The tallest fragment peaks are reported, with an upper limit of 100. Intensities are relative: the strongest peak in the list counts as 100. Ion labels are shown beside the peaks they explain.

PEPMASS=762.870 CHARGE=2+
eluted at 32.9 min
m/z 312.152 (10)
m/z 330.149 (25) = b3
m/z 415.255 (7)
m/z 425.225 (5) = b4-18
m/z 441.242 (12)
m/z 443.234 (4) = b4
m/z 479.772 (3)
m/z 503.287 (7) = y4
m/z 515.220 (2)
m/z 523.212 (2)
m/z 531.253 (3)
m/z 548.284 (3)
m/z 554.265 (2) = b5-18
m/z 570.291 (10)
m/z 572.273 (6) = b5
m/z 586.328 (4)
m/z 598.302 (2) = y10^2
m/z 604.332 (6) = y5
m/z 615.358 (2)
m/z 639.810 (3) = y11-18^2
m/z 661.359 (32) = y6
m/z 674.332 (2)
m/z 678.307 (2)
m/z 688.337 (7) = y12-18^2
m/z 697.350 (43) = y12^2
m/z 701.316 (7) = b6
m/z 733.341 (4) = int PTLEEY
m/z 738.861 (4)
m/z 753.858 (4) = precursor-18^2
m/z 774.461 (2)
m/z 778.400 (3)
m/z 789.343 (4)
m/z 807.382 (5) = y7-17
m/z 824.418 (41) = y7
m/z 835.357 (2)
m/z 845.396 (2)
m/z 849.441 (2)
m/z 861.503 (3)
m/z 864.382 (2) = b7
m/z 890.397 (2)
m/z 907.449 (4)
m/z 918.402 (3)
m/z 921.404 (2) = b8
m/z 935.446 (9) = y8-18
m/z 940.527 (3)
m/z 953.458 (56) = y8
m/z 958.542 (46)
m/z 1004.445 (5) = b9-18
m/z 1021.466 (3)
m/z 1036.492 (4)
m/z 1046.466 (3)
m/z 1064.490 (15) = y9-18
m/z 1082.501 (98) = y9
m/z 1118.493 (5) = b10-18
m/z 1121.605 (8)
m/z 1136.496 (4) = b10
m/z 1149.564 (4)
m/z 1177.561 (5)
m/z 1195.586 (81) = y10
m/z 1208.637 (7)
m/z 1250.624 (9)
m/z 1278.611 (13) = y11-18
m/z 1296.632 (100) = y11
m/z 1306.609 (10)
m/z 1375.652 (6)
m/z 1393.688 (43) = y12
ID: MPTLEEYGTNLT[+27.9949]K (prob. 0.85); alternatively anything else (prob. 0.15)
PTMs: formylation on T12; Molecular formula: C66H105N15O24S; Monoisotopic mass: 1523.7178 Da; Intensity explained: 76%; Neutral mass: 1523.725 Da

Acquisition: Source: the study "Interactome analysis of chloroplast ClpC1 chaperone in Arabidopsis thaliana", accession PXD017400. The origin of the sample is Arabidopsis thaliana. Sample conditions: material: rosette leaf, StrepTactin affinity eluate. Enzyme used for proteolysis: trypsin. Instrument used: Q Exactive.